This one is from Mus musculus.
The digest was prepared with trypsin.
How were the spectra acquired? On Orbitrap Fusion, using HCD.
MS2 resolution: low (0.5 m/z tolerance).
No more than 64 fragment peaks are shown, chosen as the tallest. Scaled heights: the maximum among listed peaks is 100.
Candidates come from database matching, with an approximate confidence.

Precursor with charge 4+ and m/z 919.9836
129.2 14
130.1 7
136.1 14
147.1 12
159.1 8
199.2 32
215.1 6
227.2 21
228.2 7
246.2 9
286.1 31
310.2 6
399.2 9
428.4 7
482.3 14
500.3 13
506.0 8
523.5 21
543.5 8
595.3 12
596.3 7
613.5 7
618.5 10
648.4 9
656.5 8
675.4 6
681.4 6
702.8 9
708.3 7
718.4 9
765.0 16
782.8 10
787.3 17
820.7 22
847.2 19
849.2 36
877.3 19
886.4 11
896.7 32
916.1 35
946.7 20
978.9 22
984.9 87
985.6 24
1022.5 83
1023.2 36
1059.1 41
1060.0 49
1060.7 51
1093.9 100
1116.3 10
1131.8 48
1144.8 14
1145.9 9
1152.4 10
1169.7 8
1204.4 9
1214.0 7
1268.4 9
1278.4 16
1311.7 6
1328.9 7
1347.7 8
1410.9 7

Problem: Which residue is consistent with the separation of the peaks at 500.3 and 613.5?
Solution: The step is 113.2; leucine or isoleucine (L/I) has residue mass 113.1 and matches it.

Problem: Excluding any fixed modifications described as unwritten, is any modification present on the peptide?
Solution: Negative.

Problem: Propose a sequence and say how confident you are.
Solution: GDILTLLNSTNKDWWKVEVNDRQGFVPAAYVK
Assignment confidence: 0.99
Alternative assignments: nothing close

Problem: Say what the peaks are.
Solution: y1+ = 147.1; y2+ = 246.2; y6+ = 648.4; y11++ = 618.5; y15++ = 847.2; y16++ = 896.7; y18+++ = 702.8; y19+++ = 765.0; y20++ = 1204.4; y21++ = 1268.4; y24+++ = 946.7; y25+++ = 984.9; y26+++ = 1022.5; y27+++ = 1060.0; y28+++ = 1093.9; y29+++ = 1131.8; b3+ = 286.1; b4+ = 399.2; b5+ = 500.3; b6+ = 613.5; b30+++ = 1144.8; y1-H2O+ = 129.2; b5-H2O+ = 482.3; b6-H2O+ = 595.3; b7-H2O+ = 708.3; imm. Y = 136.1; imm. W = 159.1; b6-H2O+ M+1 = 596.3